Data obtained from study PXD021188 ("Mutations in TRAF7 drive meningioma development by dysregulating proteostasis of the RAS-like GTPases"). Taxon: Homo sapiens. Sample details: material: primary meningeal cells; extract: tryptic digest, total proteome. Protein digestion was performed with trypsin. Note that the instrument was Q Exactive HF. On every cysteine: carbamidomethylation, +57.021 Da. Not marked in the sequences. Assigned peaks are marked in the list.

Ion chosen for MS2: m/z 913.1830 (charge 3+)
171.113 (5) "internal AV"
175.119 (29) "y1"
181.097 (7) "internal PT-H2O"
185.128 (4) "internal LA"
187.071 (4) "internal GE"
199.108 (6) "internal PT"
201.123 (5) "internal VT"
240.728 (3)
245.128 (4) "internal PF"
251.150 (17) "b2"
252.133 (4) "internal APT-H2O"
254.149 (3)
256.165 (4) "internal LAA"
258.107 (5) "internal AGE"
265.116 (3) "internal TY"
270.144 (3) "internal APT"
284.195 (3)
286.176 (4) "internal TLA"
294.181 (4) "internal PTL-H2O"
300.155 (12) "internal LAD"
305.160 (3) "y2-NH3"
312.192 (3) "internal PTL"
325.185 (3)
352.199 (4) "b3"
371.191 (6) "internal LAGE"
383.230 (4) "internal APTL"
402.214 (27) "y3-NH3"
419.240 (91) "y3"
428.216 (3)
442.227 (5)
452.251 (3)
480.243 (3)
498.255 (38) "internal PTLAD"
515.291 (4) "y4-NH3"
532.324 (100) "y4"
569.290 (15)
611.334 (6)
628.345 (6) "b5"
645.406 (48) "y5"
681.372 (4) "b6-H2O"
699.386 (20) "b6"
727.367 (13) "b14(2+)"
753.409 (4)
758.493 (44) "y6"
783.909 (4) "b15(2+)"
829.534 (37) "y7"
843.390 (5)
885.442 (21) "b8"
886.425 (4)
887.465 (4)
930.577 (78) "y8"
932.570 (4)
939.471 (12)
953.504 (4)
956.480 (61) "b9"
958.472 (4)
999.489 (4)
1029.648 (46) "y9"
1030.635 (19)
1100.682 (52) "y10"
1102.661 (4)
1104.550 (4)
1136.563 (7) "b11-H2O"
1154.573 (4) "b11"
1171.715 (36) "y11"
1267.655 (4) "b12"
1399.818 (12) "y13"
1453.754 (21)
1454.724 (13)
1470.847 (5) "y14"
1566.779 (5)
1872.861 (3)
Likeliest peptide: LHTYLAGEAPTLADLAAVTALLLPFR
Confidence: 0.99
Formula: C128H205N31O35 | Share of listed intensity explained: 85% | Bond coverage: 20 of 25 | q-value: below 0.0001 | Taxon: Homo sapiens | Measured neutral mass: 2736.527 Da | Residues whose order the peaks leave open: L1-H2, Y4-L5, G7-E8, P10-T11, P24-F25